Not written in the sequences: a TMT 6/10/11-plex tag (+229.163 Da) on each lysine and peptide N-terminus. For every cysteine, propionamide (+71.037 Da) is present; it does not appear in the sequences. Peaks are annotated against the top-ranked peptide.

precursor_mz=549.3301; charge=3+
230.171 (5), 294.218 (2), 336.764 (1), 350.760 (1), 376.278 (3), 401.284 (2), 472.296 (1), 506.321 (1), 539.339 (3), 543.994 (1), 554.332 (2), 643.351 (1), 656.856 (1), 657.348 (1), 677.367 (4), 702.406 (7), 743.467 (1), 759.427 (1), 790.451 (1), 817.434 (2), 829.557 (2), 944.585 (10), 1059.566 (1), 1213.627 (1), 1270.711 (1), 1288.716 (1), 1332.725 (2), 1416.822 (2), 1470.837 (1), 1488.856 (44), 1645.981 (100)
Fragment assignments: 376.278: y1 +K; 539.339: y2 +Y; 702.406: y3 +Y; 817.434: y4 +D; 1059.566: y6 +LE; 294.218: b1(2+) +K; 350.760: b2(2+) +L; 829.557: b3 +E; 944.585: b4 +D; 554.332: b5(2+) +Y; 1270.711: b6 +Y; 1645.981: precursor; 230.171: tag ion
Interpretation: KLEDYYK
Estimated confidence: 99%
Theoretical neutral mass: 1644.9695 Da
Error: -0.7 ppm
Backbone bonds with an ion: 6 of 6
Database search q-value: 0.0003
Precursor neutral mass: 1644.968 Da
Order taken from the database: none

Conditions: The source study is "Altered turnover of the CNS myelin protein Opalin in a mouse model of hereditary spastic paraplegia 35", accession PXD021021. Organism(s): Mus musculus. Experimental condition: material: brain myelin; mixed conditions: wild type and FA2H knockout at 6, 13 and 17 months. The peptides come from proteins digested with trypsin. Note that the instrument was LTQ Orbitrap Velos. Where isotope peaks gave a fragment's charge, it was converted to its singly charged m/z.